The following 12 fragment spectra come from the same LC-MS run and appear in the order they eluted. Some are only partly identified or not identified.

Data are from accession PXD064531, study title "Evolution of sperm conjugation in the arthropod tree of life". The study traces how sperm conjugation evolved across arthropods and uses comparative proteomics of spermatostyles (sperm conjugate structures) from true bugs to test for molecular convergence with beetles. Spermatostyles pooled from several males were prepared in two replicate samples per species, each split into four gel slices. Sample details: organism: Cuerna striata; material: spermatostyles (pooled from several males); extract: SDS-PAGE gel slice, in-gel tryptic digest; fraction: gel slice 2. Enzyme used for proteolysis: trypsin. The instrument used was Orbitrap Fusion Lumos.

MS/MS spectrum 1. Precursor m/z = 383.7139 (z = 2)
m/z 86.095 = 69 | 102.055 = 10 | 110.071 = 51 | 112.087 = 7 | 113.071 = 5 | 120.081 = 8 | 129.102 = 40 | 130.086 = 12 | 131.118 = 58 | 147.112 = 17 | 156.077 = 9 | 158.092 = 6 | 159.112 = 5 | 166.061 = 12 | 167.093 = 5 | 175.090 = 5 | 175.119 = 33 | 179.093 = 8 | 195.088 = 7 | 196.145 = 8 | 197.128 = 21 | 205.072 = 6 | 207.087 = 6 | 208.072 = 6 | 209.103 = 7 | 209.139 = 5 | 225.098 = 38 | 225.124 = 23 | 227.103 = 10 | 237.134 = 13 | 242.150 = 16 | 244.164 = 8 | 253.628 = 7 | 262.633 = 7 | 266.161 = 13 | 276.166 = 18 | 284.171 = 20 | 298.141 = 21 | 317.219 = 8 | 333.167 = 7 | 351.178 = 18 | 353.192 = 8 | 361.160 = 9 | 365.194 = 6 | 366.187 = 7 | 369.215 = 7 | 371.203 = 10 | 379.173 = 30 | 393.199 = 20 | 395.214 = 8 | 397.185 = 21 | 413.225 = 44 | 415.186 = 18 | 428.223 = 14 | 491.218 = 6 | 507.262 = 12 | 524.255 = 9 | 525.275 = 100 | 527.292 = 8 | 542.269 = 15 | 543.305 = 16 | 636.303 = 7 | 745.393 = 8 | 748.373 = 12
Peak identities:
y1	147.11
y2	284.17
y3	371.20
y4	428.22
y5	525.28
b2	242.15
y1-H2O	129.10
y1-NH3	130.09
y2-H2O	266.16
y3-H2O	353.19
y5-H2O	507.26
y6-NH3	636.30
b2-NH3	225.12
PGSH internal	379.17
immonium L/I	86.10
immonium H	110.07
Leading candidate: LQPGSHK - 0.90
Elemental formula: C33H55N11O10
Matched intensity: 42%
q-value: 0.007
Residues whose order the peaks leave open: L1-Q2

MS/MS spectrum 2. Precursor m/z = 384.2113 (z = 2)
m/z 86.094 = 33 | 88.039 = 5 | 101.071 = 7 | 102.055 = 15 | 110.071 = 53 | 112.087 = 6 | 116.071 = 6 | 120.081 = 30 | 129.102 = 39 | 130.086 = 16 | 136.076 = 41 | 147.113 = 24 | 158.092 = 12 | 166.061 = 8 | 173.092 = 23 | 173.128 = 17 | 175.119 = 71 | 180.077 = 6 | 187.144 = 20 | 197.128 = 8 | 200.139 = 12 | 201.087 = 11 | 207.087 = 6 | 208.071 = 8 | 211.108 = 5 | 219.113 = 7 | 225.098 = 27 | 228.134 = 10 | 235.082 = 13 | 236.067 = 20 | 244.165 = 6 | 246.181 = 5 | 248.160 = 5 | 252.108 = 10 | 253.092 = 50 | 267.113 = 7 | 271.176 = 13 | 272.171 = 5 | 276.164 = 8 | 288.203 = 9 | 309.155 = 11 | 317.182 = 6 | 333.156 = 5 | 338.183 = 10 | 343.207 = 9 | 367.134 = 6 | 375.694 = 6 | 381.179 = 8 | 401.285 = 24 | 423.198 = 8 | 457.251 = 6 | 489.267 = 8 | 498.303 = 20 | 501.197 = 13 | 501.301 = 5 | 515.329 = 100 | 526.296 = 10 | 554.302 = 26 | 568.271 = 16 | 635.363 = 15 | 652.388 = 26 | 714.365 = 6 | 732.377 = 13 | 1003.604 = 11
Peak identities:
y1	175.12
y5	515.33
y6	652.39
b2	253.09
b4	423.20
y1-NH3	158.09
y5-NH3	498.30
y6-NH3	635.36
b2-H2O	235.08
a1	88.04
a2	225.10
prec-NH3²⁺	375.69
immonium L/I	86.09
immonium H	110.07
immonium R-NH3	112.09
Leading candidate: DHGILGR - 0.65; other - 0.35

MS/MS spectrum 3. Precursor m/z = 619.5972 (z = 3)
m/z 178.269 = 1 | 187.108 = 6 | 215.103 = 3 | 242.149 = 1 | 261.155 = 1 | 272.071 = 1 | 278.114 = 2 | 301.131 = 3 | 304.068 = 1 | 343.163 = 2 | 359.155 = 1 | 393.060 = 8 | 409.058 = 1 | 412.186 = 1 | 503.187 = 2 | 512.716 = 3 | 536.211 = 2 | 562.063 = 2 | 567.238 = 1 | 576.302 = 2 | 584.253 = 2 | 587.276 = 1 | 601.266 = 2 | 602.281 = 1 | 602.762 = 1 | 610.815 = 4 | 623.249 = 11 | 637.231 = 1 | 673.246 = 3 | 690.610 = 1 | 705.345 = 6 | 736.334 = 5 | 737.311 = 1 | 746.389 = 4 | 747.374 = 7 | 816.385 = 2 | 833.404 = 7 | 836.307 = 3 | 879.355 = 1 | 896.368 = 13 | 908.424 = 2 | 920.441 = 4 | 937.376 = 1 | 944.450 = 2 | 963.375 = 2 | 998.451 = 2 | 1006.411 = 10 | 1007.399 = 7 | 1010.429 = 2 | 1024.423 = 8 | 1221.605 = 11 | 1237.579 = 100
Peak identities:
y5	576.30
y6	705.35
y7	833.40
y8	920.44
b2	301.13
b5	673.25
b6	836.31
y7-NH3	816.39
Leading candidate: YHPDC[Carbamidomethyl]YTSQEEAQTK - 0.90
Elemental formula: C78H113N21O30S
Matched intensity: 11%
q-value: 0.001
Residues whose order the peaks leave open: Y1-H2, P3-C5, E11-K15
Likely interfering peptide: DVQC[Carbamidomethyl]ISC[Carbamidomethyl]DNK, charge 2, m/z 619.76; its peaks: b2 215.10, y2 261.16, b3 343.16, y5 623.25, y6 736.33, y7 896.37, y8 1024.42

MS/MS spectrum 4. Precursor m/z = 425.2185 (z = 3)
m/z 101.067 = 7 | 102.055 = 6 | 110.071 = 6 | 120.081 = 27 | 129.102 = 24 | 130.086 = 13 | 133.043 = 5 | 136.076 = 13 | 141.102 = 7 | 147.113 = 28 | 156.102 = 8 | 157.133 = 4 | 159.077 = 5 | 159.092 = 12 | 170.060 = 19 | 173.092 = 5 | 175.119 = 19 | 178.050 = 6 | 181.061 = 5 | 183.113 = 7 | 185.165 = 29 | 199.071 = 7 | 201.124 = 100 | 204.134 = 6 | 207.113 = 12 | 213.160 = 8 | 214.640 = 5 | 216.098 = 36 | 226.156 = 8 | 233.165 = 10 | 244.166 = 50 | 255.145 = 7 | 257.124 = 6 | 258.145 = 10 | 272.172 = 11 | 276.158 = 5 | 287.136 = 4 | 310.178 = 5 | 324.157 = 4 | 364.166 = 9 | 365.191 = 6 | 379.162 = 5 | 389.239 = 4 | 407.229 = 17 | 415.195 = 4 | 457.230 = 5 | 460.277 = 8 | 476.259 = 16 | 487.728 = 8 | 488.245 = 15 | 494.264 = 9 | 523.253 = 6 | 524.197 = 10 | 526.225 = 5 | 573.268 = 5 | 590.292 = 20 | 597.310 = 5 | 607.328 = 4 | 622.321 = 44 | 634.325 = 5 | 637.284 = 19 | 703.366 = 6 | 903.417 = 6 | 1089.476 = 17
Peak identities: no ion series assigned
Leading candidate: unassigned

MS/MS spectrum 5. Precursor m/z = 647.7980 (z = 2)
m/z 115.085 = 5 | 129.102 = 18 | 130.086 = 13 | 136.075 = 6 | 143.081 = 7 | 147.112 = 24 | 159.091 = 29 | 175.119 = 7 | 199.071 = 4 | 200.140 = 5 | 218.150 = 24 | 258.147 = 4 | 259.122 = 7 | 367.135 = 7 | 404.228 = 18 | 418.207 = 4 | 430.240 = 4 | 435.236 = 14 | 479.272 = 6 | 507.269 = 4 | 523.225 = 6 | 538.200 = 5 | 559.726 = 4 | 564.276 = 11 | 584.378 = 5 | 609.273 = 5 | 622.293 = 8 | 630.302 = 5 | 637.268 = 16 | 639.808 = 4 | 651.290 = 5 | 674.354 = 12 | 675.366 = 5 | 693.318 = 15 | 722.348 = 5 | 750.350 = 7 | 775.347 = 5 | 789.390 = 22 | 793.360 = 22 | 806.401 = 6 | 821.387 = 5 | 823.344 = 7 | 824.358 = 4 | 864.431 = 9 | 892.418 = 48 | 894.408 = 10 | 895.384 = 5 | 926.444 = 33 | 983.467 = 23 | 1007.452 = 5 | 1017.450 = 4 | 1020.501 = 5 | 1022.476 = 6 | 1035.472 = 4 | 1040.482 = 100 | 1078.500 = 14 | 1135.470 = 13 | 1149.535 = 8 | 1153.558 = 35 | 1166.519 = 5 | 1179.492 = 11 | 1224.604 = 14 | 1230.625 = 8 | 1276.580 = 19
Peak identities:
y1	175.12
y3	435.24
y4	564.28
y5	693.32
y6	806.40
y8	1022.48
y10	1166.52
y3-NH3	418.21
b2-NH3	199.07
immonium Y	136.08
Leading candidate: QSGESLEEPYR - 0.90
Elemental formula: C54H83N15O22
Matched intensity: 10%
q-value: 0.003
Residues whose order the peaks leave open: S2-G3, E4-S5, P9-Y10
Likely interfering peptide: AAIGGHDGNVWAK, charge 2, m/z 648.33; its peaks: b2 143.08, y1 147.11, y2 218.15, y3 404.23, b6 507.27, b7 622.29, y7 789.39, b9 793.36, y8 926.44, y9 983.47, y10 1040.48, b11 1078.50, b12 1149.54, y12 1224.60

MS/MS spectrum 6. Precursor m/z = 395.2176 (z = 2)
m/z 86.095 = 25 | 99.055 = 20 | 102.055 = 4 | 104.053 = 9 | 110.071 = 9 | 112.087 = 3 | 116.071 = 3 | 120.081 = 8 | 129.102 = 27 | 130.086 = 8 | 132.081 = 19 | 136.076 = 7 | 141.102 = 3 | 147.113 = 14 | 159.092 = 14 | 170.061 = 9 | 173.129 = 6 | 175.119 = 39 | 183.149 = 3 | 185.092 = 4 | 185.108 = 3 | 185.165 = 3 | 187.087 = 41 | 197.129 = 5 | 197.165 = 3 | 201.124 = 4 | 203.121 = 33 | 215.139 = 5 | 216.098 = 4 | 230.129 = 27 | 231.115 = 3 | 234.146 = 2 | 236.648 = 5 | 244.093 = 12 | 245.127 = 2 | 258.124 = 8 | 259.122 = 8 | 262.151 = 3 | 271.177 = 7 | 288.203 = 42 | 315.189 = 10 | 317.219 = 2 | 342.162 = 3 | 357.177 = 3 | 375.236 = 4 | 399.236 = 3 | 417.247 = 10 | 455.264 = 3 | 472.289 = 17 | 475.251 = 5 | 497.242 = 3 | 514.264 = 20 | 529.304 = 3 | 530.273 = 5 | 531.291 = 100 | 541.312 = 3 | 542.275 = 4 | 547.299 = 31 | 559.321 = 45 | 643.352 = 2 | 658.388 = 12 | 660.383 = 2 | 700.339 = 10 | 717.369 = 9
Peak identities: no ion series assigned
Leading candidate: unassigned

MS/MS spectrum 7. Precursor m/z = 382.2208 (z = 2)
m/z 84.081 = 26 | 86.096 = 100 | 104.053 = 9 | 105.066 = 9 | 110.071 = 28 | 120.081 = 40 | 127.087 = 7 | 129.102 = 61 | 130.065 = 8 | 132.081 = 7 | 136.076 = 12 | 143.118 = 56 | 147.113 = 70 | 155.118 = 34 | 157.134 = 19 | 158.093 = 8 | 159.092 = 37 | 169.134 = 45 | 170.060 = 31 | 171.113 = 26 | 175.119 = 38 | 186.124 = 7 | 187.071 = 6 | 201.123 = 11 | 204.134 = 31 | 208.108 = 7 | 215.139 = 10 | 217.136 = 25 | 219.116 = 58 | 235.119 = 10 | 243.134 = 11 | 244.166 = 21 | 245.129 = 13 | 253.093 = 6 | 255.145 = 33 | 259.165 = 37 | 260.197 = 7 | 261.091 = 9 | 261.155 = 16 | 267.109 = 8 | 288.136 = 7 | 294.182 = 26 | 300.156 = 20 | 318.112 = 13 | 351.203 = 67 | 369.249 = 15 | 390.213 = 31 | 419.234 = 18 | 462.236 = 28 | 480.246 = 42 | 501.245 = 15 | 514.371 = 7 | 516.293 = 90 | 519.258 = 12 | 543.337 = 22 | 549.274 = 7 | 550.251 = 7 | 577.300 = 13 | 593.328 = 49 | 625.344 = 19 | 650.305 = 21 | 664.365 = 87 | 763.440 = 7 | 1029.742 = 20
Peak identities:
y1	147.11
y2	294.18
y3	351.20
y4	480.25
y5	593.33
y6	664.37
b2	171.11
y1-H2O	129.10
y4-H2O	462.24
a2	143.12
prec	763.44
LEG internal	300.16
immonium K-NH3	84.08
immonium L/I	86.10
immonium F	120.08
Leading candidate: VALEGFK - 0.98
Elemental formula: C36H58N8O10
Matched intensity: 43%
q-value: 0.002
Residues whose order the peaks leave open: none

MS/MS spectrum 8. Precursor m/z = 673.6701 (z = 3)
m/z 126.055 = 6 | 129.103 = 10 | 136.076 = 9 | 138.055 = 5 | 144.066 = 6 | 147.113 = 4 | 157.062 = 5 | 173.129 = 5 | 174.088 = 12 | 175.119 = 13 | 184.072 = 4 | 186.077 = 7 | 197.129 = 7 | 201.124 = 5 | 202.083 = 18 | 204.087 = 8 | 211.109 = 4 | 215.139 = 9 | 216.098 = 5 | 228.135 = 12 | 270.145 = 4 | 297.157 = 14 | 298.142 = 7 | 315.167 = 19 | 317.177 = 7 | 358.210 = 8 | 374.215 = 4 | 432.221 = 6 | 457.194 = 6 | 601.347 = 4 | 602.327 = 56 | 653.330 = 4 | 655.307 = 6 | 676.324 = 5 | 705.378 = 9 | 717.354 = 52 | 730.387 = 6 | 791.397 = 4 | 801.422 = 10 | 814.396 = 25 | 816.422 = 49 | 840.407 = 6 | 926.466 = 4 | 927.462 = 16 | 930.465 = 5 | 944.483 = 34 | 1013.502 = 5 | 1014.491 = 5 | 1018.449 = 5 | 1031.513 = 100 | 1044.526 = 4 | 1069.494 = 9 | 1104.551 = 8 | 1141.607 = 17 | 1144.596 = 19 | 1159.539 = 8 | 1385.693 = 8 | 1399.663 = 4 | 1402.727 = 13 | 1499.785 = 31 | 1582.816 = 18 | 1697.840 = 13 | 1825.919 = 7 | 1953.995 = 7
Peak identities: no ion series assigned
Leading candidate: unknown
Seems to contain ions of: NSLSQVDGLQER, charge 2, m/z 673.34; its peaks: y1 175.12, b2 202.08, b3 315.17, y3 432.22, y5 602.33, y6 717.35, y7 816.42, y8 944.48, y9 1031.51, y10 1144.60

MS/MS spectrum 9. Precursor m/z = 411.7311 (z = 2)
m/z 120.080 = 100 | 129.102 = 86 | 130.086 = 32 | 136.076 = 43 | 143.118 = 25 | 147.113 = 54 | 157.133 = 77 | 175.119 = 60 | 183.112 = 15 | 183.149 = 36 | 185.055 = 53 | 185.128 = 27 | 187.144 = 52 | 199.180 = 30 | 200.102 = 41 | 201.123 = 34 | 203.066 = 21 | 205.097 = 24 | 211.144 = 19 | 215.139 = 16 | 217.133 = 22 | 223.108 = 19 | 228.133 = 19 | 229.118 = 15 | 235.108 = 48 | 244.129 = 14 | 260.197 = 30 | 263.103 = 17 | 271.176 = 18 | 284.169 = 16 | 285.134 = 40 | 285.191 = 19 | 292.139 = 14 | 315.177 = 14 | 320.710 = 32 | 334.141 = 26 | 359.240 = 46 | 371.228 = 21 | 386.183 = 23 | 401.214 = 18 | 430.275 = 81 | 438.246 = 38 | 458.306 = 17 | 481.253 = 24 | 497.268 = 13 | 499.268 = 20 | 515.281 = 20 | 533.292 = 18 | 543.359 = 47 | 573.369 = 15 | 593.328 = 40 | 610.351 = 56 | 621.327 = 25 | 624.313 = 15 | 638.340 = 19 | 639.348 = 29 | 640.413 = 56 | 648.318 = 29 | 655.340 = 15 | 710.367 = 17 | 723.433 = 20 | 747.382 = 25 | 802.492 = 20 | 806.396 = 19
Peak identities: no ion series assigned
Leading candidate: none found

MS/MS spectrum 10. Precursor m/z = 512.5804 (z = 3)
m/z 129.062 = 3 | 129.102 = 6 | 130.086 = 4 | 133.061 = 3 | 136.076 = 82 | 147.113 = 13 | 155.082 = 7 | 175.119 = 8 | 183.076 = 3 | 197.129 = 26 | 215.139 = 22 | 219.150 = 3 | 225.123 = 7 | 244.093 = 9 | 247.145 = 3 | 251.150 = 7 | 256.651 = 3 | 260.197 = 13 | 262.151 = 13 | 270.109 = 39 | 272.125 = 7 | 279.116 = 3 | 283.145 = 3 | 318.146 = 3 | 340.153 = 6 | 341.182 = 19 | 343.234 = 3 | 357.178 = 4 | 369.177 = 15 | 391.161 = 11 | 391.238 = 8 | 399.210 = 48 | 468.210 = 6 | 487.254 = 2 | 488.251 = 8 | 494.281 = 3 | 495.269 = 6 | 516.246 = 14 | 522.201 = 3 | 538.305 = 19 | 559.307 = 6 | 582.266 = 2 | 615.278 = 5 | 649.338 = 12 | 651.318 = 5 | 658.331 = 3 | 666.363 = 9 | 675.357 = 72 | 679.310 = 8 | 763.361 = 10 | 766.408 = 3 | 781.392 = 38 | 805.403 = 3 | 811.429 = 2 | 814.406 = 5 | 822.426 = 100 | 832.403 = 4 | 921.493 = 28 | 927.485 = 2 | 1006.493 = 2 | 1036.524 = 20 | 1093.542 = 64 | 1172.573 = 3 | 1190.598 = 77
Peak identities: no ion series assigned
Leading candidate: none found

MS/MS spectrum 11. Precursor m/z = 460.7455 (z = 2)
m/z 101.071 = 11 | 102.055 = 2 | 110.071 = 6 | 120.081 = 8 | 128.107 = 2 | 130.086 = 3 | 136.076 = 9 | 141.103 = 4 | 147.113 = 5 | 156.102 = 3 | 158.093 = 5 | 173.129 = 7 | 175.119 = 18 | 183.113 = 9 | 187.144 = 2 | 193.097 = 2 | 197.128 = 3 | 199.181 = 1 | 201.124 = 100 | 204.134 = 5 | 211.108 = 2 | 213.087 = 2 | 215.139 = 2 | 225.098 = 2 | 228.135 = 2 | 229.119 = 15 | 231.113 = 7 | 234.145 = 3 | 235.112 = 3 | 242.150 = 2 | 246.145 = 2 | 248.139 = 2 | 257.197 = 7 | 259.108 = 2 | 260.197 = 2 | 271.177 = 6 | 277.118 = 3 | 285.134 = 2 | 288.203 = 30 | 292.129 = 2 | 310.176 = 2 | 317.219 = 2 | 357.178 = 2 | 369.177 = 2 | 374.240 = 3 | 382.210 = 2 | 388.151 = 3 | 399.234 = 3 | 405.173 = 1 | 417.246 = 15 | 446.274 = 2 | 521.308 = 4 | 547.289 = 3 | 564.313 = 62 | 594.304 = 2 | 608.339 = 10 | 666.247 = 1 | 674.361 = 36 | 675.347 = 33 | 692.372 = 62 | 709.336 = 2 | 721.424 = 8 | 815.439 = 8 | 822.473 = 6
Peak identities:
y1	175.12
y2	288.20
y3	417.25
y4	564.31
y5	692.37
b2	229.12
b3	357.18
y1-NH3	158.09
y2-NH3	271.18
y3-H2O	399.23
y4-NH3	547.29
y5-H2O	674.36
y5-NH3	675.35
b2-H2O	211.11
a2	201.12
LQ internal	242.15
FE-H2O internal	259.11
FE internal	277.12
immonium Q	101.07
immonium E	102.06
immonium F	120.08
Leading candidate: DLQFELR - 0.90
Elemental formula: C41H65N11O13
Matched intensity: 73%
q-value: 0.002
Residues whose order the peaks leave open: D1-L2
Likely interfering peptide: VTLSFGLGK, charge 2, m/z 461.27; its peaks: y1 147.11, y2 204.13, y3 317.22, y4 374.24, y5 521.31, y6 608.34, y7 721.42, y8 822.47

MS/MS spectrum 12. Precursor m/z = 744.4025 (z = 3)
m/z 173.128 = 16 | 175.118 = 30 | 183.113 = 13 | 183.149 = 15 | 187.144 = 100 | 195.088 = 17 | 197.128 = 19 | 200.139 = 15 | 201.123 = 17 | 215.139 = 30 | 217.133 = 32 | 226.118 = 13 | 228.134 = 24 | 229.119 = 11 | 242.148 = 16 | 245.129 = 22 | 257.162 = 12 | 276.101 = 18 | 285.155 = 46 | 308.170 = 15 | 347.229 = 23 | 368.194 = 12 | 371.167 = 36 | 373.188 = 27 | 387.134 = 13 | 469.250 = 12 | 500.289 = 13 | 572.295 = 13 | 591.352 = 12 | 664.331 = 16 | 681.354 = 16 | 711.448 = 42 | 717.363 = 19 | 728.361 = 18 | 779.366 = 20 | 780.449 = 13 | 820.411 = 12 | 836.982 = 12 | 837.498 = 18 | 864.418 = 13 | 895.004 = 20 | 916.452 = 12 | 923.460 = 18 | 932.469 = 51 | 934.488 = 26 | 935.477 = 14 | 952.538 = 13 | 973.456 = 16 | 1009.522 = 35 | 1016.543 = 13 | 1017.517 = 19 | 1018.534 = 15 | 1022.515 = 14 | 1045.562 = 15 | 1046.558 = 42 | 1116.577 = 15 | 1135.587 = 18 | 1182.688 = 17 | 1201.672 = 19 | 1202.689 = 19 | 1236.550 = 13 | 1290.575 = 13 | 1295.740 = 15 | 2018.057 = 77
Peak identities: no ion series assigned
Leading candidate: no reliable match